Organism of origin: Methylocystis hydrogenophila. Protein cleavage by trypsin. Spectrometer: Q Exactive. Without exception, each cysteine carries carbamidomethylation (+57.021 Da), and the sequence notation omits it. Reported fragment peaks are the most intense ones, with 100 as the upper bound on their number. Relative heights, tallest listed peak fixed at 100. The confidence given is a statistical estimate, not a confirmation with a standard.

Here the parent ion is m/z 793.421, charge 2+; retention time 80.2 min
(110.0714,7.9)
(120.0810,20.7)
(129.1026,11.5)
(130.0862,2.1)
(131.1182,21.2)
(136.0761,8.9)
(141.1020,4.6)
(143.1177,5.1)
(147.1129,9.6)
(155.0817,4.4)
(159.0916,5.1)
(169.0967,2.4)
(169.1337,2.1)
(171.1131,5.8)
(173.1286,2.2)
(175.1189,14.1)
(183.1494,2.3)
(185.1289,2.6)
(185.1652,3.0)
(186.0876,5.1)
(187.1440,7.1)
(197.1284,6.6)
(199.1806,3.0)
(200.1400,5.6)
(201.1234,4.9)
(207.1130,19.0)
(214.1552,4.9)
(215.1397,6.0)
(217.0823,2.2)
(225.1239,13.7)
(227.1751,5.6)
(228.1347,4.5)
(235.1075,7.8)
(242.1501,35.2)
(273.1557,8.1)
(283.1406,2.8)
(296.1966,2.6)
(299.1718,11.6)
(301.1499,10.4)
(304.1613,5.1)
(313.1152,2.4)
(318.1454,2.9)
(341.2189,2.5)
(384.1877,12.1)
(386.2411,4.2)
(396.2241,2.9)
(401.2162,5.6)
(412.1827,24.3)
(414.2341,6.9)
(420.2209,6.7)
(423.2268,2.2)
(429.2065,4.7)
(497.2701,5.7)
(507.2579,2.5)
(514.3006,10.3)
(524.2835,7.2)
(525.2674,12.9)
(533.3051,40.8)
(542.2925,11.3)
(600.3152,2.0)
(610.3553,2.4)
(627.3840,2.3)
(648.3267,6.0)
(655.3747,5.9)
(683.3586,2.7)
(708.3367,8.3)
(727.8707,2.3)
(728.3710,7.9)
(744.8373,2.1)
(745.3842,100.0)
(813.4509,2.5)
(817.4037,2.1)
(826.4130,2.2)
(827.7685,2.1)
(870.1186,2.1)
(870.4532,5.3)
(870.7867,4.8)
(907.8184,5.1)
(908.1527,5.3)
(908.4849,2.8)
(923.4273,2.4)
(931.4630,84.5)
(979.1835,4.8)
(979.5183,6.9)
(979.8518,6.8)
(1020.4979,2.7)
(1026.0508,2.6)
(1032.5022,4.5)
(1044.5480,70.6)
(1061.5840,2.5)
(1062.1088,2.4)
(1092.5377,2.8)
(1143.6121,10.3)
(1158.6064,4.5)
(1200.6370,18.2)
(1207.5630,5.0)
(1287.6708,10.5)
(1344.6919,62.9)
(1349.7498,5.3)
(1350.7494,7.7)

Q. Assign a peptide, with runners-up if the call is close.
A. LQGSGVIWPDLGSTR - high

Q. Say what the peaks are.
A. 175.1189 y1, 420.2209 y4, 533.3051 y5, 648.3267 y6, 745.3842 y7, 931.4630 y8, 1044.5480 y9, 1143.6121 y10, 1200.6370 y11, 1287.6708 y12, 1344.6919 y13, 242.1501 b2, 299.1718 b3, 542.2925 b6, 655.3747 b7, 727.8707 y14-H2O^2+, 225.1239 b2-NH3, 524.2835 b6-H2O, 525.2674 b6-NH3, 214.1552 a2, 514.3006 a6, 627.3840 a7, 143.1177 int LG-CO, 171.1131 int LG, 186.0876 int QG, 301.1499 int GSGV, 159.0916 imm(W)

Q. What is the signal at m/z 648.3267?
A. It is y6 at m/z 648.3267: the last 6 residues (DLGSTR), charge 1+.

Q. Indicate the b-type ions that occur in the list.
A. b2, b3, b6 and b7.

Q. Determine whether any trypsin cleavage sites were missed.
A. The peptide contains none.